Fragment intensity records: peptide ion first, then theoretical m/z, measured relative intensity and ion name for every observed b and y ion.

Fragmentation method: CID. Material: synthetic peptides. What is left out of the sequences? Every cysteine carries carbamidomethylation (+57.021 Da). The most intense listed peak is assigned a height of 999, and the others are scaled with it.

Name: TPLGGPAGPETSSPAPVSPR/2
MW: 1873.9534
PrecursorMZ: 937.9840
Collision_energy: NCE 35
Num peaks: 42
272.17 23 y2
312.19 28 b3
359.20 120 y3
369.21 24 b4
426.23 48 b5
458.27 14 y4
523.29 29 b6
555.32 450 y5
564.29 20 y11²⁺
594.32 102 b7
612.81 86 y12²⁺
626.36 47 y6
641.33 51 y13²⁺
651.35 68 b8
723.41 529 y7
725.37 416 y15²⁺
748.40 51 b9
753.88 254 y16²⁺
782.39 224 y17²⁺
810.45 320 y8
838.93 152 y18²⁺
877.44 145 b10
887.46 197 y19²⁺
897.48 330 y9
978.49 57 b11
998.53 214 y10
1065.52 48 b12
1127.57 44 y11
1152.55 97 b13
1224.62 999 y12
1249.61 17 b14
1281.64 762 y13
1320.64 190 b15
1352.68 73 y14
1417.70 12 b16
1449.73 366 y15
1506.75 156 y16
1516.76 173 b17
1563.78 222 y17
1603.80 55 b18
1676.86 64 y18
1700.85 20 b19

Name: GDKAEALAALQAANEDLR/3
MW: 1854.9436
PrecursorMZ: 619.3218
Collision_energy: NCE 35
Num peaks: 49
173.06 3 b2
175.12 25 y1
186.60 8 b4²⁺
202.12 5 y3²⁺
251.12 6 b5²⁺
286.64 13 b6²⁺
288.20 196 y2
301.15 15 b3
323.66 37 y5²⁺
343.18 19 b7²⁺
359.18 36 y6²⁺
372.19 32 b4
378.70 14 b8²⁺
394.70 38 y7²⁺
403.23 168 y3
414.22 262 b9²⁺
458.73 92 y8²⁺
470.76 446 b10²⁺
501.23 84 b5
515.27 77 y9²⁺
532.27 173 y4
534.79 703 b11²⁺
550.79 66 y10²⁺
570.31 685 b12²⁺
572.27 114 b6
586.31 201 y11²⁺
605.82 559 b13²⁺
642.85 28 y12²⁺
646.32 574 y5
678.37 38 y13²⁺
685.35 299 b7
717.35 999 y6
727.37 127 b15²⁺
742.89 13 y14²⁺
756.39 162 b8
778.41 26 y15²⁺
784.88 292 b16²⁺
788.39 741 y7
827.43 423 b9
841.42 324 b17²⁺
842.45 107 y16²⁺
916.45 381 y8
940.51 103 b10
1029.53 44 y9
1068.57 48 b11
1100.57 13 y10
1139.61 14 b12
1171.61 7 y11
1210.64 6 b13

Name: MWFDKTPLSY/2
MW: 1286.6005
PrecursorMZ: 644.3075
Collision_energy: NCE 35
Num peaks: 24
182.08 14 y1
269.11 184 y2
318.13 505 b2
382.20 11 y3
405.19 2 b6²⁺
412.21 1 y7²⁺
453.71 6 b7²⁺
465.20 123 b3
479.25 271 y4
485.75 12 y8²⁺
510.25 19 b8²⁺
553.77 216 b9²⁺
578.79 126 y9²⁺
580.22 165 b4
580.30 165 y5
708.32 166 b5
708.39 166 y6
809.37 250 b6
823.42 286 y7
906.42 11 b7
970.49 999 y8
1019.50 304 b8
1106.53 112 b9
1156.57 47 y9

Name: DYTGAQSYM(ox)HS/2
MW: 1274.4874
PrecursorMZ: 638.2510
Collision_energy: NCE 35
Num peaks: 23
243.11 53 y2
279.10 121 b2
320.62 1 y5²⁺
380.15 192 b3
384.65 10 y6²⁺
390.14 115 y3
420.17 25 y7²⁺
437.17 34 b4
448.68 15 y8²⁺
499.21 999 y9²⁺
508.20 278 b5
553.21 246 y4
580.74 55 y10²⁺
585.73 133 b10²⁺
640.24 1 y5
723.29 123 b7
768.30 410 y6
839.34 145 y7
886.36 57 b8
896.36 597 y8
997.40 380 y9
1033.39 47 b9
1170.45 4 b10

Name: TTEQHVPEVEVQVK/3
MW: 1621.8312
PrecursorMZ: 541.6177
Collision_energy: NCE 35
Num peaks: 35
147.11 1 y1
203.10 83 b2
237.16 8 y4²⁺
246.18 38 y2
299.14 24 b5²⁺
301.68 20 y5²⁺
332.15 27 b3
348.67 47 b6²⁺
351.21 55 y6²⁺
374.24 46 y3
397.20 29 b7²⁺
460.20 33 b4
461.72 138 b8²⁺
464.26 716 y8²⁺
473.31 152 y4
511.25 289 b9²⁺
513.80 219 y9²⁺
575.77 59 b10²⁺
582.32 80 y10²⁺
597.26 83 b5
602.35 329 y5
625.31 38 b11²⁺
646.35 134 y11²⁺
689.34 79 b12²⁺
696.33 267 b6
701.42 263 y6
710.88 999 y12²⁺
738.87 55 b13²⁺
761.40 123 y13²⁺
793.38 55 b7
830.46 47 y7
922.43 55 b8
927.51 243 y8
1021.49 20 b9
1026.58 21 y9

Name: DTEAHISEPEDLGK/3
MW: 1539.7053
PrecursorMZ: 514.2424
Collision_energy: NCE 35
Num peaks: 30
147.11 1 y1
204.13 20 y2
217.08 137 b2
317.22 87 y3
329.67 717 y6²⁺
334.16 7 b6²⁺
346.12 23 b3
377.67 35 b7²⁺
394.20 56 y7²⁺
417.16 12 b4
432.25 42 y4
437.71 23 y8²⁺
442.19 258 b8²⁺
494.25 47 y9²⁺
554.22 26 b5
555.24 19 b10²⁺
561.29 22 y5
562.78 47 y10²⁺
598.30 313 y11²⁺
612.75 31 b11²⁺
658.34 596 y6
662.82 999 y12²⁺
667.30 47 b6
669.30 28 b12²⁺
697.81 11 b13²⁺
754.34 36 b7
787.38 44 y7
874.42 30 y8
883.38 173 b8
987.50 5 y9